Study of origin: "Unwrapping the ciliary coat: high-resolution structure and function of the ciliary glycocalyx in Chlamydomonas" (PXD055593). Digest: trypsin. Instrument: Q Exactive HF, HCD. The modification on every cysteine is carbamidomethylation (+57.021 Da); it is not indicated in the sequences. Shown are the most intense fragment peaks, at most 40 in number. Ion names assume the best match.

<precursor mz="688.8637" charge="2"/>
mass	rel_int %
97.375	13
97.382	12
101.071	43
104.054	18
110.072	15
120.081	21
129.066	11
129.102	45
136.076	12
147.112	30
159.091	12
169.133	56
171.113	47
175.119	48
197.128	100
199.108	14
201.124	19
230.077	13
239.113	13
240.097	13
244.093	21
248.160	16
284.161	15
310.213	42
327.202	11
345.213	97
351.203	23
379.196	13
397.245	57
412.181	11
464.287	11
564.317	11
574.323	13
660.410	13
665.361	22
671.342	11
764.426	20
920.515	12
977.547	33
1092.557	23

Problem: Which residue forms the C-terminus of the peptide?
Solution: Arginine, written R.

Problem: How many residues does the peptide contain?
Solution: 13 amino acid residues.

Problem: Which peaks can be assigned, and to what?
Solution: 175.119 = y1 +R, 564.317 = y4 +IFE, 665.361 = y5 +T, 764.426 = y6 +V, 920.515 = y8 +GV, 977.547 = y9 +G, 1092.557 = y10 +D, 129.102 = a2, 230.077 = internal DGG, 101.071 = imm. Q, 120.081 = imm. F

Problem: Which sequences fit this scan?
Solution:
1. VGQDGGVVTIFER, firm, 99%

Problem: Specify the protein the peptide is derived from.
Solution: Uncharacterized protein (CHLRE_04g217914v5, A0A2K3DTF4), residues 260 to 272.

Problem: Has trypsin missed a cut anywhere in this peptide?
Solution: Count: 0.

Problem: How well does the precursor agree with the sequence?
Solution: Computed m/z 688.8621, giving +2.4 ppm error.